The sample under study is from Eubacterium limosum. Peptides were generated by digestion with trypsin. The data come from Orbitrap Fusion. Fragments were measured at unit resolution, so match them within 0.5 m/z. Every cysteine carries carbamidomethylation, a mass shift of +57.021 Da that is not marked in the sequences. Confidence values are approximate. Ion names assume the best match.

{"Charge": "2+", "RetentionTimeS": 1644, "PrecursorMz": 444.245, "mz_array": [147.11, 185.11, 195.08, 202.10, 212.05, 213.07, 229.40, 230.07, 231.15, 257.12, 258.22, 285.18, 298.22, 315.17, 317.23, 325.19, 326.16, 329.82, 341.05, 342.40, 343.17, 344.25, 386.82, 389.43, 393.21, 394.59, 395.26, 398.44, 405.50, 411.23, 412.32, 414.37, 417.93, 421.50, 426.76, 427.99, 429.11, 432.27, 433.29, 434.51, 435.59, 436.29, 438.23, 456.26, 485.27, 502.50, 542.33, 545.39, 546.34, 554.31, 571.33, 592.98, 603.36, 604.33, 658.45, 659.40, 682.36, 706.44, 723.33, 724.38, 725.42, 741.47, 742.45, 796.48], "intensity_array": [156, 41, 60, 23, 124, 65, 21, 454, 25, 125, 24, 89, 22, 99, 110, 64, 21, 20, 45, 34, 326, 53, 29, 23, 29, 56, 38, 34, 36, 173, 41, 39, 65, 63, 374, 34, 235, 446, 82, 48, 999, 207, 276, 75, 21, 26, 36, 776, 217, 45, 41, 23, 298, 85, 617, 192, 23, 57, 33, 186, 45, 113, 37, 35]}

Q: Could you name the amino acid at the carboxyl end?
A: That is lysine (K).

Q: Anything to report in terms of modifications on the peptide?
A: No, there is none to report.

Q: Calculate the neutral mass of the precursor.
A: 886.475 Da, where the mass equals 2 times (m/z − 1.00728).

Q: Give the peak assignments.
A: 147.11 is y1 +K, 317.23 is y3 +GI, 432.27 is y4 +D, 545.39 is y5 +L, 658.45 is y6 +L, 230.07 is b2 +DN, 343.17 is b3 +L, 456.26 is b4 +L, 571.33 is b5 +D, 741.47 is b7 +GI, 212.05 is b2-H2O, 325.19 is b3-H2O, 438.23 is b4-H2O, 554.31 is b5-NH3, 723.33 is b7-H2O, 724.38 is b7-NH3, 202.10 is a2, 315.17 is a3, 435.59 is precursor-H2O++, 433.29 is y4 13C, 546.34 is y5 13C, 659.40 is y6 13C, 725.42 is b7-NH3 13C, 742.45 is b7 13C

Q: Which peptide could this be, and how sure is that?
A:
  DNLLDGIK: 0.99

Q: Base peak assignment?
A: It is precursor-H2O++ at m/z 435.59: the whole peptide after loss of water.

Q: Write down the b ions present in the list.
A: b2, b3, b4, b5 and b7.

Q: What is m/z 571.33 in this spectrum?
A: The ion b5 accounts for m/z 571.33: the first 5 residues (DNLLD), charge 1+.

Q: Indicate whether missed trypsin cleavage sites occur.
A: No.